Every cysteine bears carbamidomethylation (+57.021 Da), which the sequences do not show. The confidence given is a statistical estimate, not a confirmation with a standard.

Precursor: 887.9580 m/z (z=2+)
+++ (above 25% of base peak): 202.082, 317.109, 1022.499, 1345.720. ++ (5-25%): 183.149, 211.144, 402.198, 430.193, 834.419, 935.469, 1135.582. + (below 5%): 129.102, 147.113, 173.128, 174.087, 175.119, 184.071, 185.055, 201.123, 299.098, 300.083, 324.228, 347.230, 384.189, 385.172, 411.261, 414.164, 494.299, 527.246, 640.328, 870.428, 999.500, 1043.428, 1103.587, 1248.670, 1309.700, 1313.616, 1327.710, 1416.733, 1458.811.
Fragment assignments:
129.102 → y_1-H2O
147.113 → y_1
173.128 → int. IS-CO
174.087 → a_2
183.149 → int. IP-CO
184.071 → b_2-H2O
185.055 → b_2-NH3
201.123 → int. IS
202.082 → b_2
211.144 → int. IP
299.098 → b_3-H2O
300.083 → b_3-NH3
317.109 → b_3
324.228 → int. IPI
347.230 → y_3
402.198 → a_4
411.261 → int. PIIS
430.193 → b_4
527.246 → b_5
640.328 → b_6
834.419 → y_8
935.469 → y_9
1022.499 → y_10
1135.582 → y_11
1248.670 → y_12
1327.710 → y_13-H2O
1345.720 → y_13
1458.811 → y_14
Best candidate: NSDIPIISTPSSTDLSK
Est. probability: 99%
Monoisotopic mass: 1773.8996 Da
Mass error: +1.0 ppm
Bond coverage: 10 of 16
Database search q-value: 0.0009
Cleavage: one end was not made by the enzyme
Stretches of unproven order: N1-S2, P10-D14, L15-S16

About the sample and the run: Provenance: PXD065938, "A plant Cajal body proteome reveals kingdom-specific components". Biological source: Nicotiana benthamiana. Sample conditions: material: leaf nuclear fractions and isolated Cajal bodies; extract: fluorescence-activated sorted nuclei and particles, crosslink reversed; method: label-free, Orbitrap Exploris 480, top20 HCD; pooled peak list. Protein cleavage by trypsin. Fragment peaks have been charge-reduced to 1+ wherever their charge could be determined.